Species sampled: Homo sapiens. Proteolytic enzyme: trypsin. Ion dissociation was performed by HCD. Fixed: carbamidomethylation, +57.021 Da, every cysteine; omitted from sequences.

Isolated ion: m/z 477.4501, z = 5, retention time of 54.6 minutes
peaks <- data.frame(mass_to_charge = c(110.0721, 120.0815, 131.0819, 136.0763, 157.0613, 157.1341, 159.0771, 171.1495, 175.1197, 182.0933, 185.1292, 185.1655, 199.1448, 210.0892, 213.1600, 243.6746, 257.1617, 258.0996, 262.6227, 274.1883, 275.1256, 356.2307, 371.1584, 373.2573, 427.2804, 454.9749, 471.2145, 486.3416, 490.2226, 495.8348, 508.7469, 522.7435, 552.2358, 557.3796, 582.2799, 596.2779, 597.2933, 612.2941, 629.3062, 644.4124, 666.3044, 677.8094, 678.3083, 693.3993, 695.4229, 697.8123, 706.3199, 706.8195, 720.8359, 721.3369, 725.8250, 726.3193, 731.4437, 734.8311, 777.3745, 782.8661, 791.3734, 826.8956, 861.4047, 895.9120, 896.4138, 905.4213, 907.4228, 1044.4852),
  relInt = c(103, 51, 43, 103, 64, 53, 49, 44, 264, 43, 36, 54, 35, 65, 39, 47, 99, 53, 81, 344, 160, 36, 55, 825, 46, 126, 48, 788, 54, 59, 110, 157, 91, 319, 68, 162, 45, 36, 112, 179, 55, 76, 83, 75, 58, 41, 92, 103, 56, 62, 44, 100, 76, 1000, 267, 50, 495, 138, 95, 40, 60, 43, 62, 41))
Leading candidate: HHNYLQNHFYGGLASSALVVR (very high, 99%)
Modifications: none
Molecular formula: C108H159N33O29
Calculated monoisotopic mass: 2382.1981 Da
Matched intensity: 81%
Backbone bonds with an ion: 16 of 20
From protein: Amine oxidase [copper-containing] 2 (AOC2, O75106)
Residues: 437-457
Taxon: Homo sapiens
Neutral mass: 2382.214 Da
Assignments:
* 734.8311 = b12 2+
* 373.2573 = y3
* 486.3416 = y4
* 791.3734 = b13 2+
* 274.1883 = y2
* 557.3796 = y5
* 175.1197 = y1
* 644.4124 = y6
* 596.2779 = b9 2+
* 275.1256 = b2
* 522.7435 = b8 2+
* 826.8956 = b14 2+
* 110.0721 = Imm-H
* 706.8195 = b11 2+ iso1
* 136.0763 = Imm-Y
* 726.3193 = b12-NH3 2+
* 257.1617 = y2-NH3
* 861.4047 = b15-H2O 2+
* 706.3199 = b11 2+
* 552.2358 = b4
* 678.3083 = b10 2+ iso1
* 677.8094 = b10 2+
* 731.4437 = y7
* 907.4228 = b7
* 371.1584 = b3-H2O
* 185.1655 = int LV-CO
* 490.2226 = b12 3+
* 157.1341 = int LA-CO
* 120.0815 = Imm-F
* 782.8661 = b13-NH3 2+
* 159.0771 = int AS
* 471.2145 = b11 3+
* 243.6746 = y4 2+
* 725.8250 = b12-H2O 2+
* 171.1495 = int VV-CO
* 131.0819 = int AS-CO
* 1044.4852 = b8
* 697.8123 = b11-NH3 2+
* 213.1600 = int LV
* 356.2307 = y3-NH3
* 185.1292 = int LA
* 199.1448 = int VV